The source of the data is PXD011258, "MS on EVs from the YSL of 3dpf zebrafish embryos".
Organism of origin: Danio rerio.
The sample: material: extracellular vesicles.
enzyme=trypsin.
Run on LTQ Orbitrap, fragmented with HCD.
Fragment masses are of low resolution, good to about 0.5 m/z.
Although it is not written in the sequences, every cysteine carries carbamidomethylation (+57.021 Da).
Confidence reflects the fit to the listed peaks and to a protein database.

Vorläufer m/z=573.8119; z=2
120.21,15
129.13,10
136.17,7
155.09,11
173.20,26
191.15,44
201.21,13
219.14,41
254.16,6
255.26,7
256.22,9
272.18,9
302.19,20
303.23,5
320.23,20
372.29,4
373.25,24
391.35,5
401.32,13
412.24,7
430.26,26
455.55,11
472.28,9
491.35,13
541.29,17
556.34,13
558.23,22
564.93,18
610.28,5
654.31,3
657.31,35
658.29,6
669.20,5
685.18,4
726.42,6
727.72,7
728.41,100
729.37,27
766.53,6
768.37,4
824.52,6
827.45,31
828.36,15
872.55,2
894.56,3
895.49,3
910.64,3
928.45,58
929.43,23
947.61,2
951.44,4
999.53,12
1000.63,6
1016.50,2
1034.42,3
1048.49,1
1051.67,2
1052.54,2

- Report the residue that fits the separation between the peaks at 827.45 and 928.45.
  The gap is 101.00, which matches threonine (T), residue mass 101.05.

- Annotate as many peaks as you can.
  y7 at 728.41 | y9 at 928.45 | a2 at 191.15 | b2 at 219.14 | y6 at 657.31 | y8 at 827.45 | y7 iso1 at 729.37 | y4 at 430.26 | y3 at 373.25 | y9 iso1 at 929.43 | y5 at 558.23 | b3 at 320.23 | b3-H2O at 302.19 | precursor-H2O²⁺ at 564.93 | y5-NH3 at 541.29 | y8 iso1 at 828.36 | b2-H2O at 201.21 | y10-H2O²⁺ at 491.35 | b4-H2O at 401.32 | y10 at 999.53 | y1-H2O at 129.13 | b5-H2O at 472.28 | y4-H2O at 412.24 | y6 iso1 at 658.29 | a4 at 391.35 | y9-H2O at 910.64

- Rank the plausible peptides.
  FATVAVQGPEK
Posterior probability: 99%

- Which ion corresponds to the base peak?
  m/z 728.41 corresponds to y7, i.e. the last 7 residues (AVQGPEK), charge 1+.

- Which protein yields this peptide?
  Myosin heavy chain, fast skeletal muscle (myhz1.3, B8A569), residues 197 to 207; the same sequence is also encoded elsewhere (other genes: 2).

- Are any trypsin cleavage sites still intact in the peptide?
  No missed sites.

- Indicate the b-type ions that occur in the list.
  b2 and b3.